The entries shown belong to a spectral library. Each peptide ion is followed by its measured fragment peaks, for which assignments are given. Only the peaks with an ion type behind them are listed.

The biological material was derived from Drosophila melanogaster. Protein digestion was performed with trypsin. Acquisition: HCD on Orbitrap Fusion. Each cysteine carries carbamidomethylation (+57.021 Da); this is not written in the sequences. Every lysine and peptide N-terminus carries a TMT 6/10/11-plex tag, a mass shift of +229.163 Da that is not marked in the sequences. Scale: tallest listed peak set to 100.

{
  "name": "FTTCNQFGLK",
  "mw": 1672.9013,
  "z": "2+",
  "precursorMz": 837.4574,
  "peakList": {"120.081": [5, "imm F"], "230.170": [100, "whole tag"], "349.243": [17, "a1"], "376.275": [36, "y1"], "377.238": [20, "b1"], "450.291": [5, "a2"], "478.286": [13, "b2"], "489.359": [6, "y2"], "546.381": [27, "y3"], "579.333": [7, "b3"], "693.448": [21, "y4"], "711.369": [5, "a4"], "739.364": [6, "b4"], "804.481": [7, "y5-17"], "821.507": [6, "y5"], "828.942": [9, "p-17^2+"], "853.406": [12, "b5"], "935.552": [8, "y6"], "953.467": [8, "a6"], "981.464": [23, "b6"], "1095.579": [7, "y7"], "1128.531": [11, "b7"], "1185.552": [13, "b8"], "1196.630": [8, "y8"], "1297.673": [11, "y9"], "1298.644": [5, "b9"]}
}
Probability: 99%

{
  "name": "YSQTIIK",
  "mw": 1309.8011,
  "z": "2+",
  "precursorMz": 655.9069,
  "peakList": {"216.098": [6, "internal SQ"], "230.170": [100, "whole tag"], "299.134": [5, "internal SQT-18"], "317.145": [7, "internal SQT"], "365.238": [22, "a1"], "376.275": [45, "y1"], "393.233": [28, "b1"], "452.270": [7, "a2"], "480.265": [18, "b2"], "489.359": [35, "y2"], "580.328": [9, "a3"], "602.443": [15, "y3"], "608.324": [22, "b3"], "646.902": [6, "p-18^2+"], "647.394": [4, "p-17^2+"], "681.377": [10, "a4"], "691.361": [7, "b4-18"], "703.491": [15, "y4"], "709.371": [42, "b4"], "794.460": [14, "a5"], "804.445": [7, "b5-18"], "822.455": [31, "b5"], "831.550": [7, "y5"], "918.581": [24, "y6"], "935.540": [18, "b6"]}
}
Probability: 99%